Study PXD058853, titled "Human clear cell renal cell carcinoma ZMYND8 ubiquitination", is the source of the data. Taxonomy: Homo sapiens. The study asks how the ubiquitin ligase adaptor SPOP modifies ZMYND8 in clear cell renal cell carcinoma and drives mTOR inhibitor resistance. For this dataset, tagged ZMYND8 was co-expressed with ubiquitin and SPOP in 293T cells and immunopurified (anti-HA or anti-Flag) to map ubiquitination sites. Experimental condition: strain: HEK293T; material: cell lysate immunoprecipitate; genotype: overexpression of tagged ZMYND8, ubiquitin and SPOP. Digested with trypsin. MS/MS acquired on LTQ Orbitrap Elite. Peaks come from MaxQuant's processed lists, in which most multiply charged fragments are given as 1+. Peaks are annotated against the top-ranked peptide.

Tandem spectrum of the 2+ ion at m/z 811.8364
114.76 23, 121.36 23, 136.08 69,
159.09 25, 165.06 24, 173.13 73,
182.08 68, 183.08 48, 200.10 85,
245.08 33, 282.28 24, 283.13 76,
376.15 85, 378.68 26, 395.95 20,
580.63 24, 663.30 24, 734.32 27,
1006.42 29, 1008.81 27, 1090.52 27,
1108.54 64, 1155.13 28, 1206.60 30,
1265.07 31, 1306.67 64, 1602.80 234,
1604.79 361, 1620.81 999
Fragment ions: 182.08 y1 | 283.13 y2 | 200.10 b2 | 183.08 b2-NH3 | 136.08 immonium Y
Leading candidate: AQPYDPNFYDETY (prob. 0.80) or something unlisted (prob. 0.20)